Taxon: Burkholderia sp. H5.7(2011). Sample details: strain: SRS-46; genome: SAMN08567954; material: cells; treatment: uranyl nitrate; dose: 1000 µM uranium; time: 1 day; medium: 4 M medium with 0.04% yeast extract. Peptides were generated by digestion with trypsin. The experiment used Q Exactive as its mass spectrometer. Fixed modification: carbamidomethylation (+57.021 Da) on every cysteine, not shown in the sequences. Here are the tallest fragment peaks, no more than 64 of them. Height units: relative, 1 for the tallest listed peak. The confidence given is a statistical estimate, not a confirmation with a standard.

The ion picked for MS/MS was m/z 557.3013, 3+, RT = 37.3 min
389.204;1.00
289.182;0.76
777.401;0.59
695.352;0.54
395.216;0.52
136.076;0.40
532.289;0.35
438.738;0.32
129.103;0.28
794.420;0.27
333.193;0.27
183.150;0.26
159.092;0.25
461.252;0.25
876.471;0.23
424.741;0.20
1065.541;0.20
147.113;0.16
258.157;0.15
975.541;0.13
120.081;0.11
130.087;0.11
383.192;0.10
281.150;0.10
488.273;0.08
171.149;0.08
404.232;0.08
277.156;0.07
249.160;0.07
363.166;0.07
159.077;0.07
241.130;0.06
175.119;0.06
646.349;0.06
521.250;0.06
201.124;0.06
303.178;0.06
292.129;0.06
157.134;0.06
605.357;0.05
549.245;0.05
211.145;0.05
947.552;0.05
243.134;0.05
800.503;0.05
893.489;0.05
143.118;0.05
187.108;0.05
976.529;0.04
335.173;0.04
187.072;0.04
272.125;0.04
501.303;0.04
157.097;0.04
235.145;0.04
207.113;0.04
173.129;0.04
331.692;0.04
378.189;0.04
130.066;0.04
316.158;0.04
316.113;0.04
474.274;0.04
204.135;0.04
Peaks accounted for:
  147.113 y1
  333.193 y2
  404.232 y3
  461.252 y4
  532.289 y5
  695.352 y6
  794.420 y7
  893.489 y8
  1065.541 y10
  258.157 b2
  395.216 b3
  605.357 b5
  303.178 b5++
  331.692 b6++
  777.401 b7
  389.204 b7++
  876.471 b8
  438.738 b8++
  975.541 b9
  488.273 b9++
  129.103 y1-H2O
  130.087 y1-NH3
  241.130 b2-NH3
  378.189 b3-NH3
  183.150 int. PI-CO
  211.145 int. PI
  272.125 int. GDV
  292.129 int. YAG
  363.166 int. YAGA
  383.192 int. PIGD
  136.076 imm Y
  159.092 imm W
Best candidate: TRHPIGDVVYAGAWK (confidence 99%)
Formula: C77H116N22O20 | Theoretical neutral mass: 1668.8736 Da | Error: +5.1 ppm | Explained intensity: 73% | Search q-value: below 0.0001 | Stretches of unproven order: T1-R2, P4-I5